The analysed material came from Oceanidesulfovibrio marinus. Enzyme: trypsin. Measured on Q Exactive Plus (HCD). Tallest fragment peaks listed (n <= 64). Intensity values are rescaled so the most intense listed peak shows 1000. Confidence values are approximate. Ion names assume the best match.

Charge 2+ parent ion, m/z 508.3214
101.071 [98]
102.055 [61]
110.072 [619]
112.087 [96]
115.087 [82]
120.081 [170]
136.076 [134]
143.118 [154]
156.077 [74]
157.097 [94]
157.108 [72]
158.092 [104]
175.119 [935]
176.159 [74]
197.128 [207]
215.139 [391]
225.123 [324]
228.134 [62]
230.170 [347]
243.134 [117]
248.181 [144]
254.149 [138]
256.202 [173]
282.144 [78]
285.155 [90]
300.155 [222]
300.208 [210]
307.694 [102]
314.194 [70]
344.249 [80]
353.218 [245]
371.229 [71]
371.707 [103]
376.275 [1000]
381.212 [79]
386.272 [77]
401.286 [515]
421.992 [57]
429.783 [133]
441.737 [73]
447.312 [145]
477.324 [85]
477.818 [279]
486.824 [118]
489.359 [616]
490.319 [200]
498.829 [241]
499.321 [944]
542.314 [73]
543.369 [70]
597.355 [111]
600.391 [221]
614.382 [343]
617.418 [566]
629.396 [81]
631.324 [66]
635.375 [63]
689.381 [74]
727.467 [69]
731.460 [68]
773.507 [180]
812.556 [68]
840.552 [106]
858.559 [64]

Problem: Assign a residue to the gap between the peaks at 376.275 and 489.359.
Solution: Between the peaks lies a gap of 113.084, matching leucine or isoleucine (L/I), for which the residue mass is 113.084.

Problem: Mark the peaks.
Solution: 101.071 is imm(Q); 102.055 is a1; 215.139 is a2; 225.123 is b2-H2O; 230.170 is whole tag; 243.134 is b2; 282.144 is b3-H2O; 285.155 is int GVQ; 300.155 is b3; 376.275 is y1; 381.212 is b4-H2O; 489.359 is y2; 600.391 is y3-NH3; 617.418 is y3; 773.507 is y5

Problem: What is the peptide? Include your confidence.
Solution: ELGVQIK(tmt)
Certainty: 98%
Other contenders: none close

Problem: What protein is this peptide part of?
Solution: Translation initiation factor IF-2 (infB, A0A6P1ZGM7), residues 25 to 31.

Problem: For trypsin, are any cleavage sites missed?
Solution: The peptide contains none.

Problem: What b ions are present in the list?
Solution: b2 and b3.